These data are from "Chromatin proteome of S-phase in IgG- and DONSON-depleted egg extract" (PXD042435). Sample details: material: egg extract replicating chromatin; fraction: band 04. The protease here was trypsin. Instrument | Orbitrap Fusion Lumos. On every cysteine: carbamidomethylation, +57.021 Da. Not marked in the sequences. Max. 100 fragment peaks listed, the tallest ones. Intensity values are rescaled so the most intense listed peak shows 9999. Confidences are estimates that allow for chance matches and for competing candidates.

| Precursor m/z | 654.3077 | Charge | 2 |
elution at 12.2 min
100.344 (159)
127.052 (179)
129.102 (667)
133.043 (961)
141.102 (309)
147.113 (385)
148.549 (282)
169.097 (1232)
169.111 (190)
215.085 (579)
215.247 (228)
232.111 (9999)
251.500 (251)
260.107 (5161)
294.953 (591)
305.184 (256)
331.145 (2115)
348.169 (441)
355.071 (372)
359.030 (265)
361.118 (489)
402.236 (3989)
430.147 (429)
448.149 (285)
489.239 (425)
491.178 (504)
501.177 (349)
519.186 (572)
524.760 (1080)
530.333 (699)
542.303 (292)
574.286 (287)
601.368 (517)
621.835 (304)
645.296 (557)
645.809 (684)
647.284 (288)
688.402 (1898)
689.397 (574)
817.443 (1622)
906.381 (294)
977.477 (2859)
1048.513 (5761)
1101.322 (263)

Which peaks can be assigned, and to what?
232.11 = a2, 1048.51 = y10, 260.11 = b2, 402.24 = y4, 977.48 = y9, 331.15 = b3, 688.40 = y7, 817.44 = y8, 524.76 = y10(2+), 133.04 = a1, 530.33 = y5, 129.10 = y1-18, 645.30 = precursor-18(2+), 601.37 = y6, 491.18 = b4, 361.12 = internal ACE, 489.24 = y9(2+), 147.11 = y1, 906.38 = b8, 574.29 = y11(2+), 448.15 = internal ACES, 305.18 = y3

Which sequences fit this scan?
CVACESAKPGTK
Conf.: 0.99

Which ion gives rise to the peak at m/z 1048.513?
m/z 1048.513 is y10: the last 10 residues (ACESAKPGTK), charge 1+.

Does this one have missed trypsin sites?
Count: 0.

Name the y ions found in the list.
y1, y3, y4, y5, y6, y7, y8, y9, y10 and y11.

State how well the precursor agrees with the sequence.
The theoretical m/z is 654.3078, which gives an error of -0.1 ppm.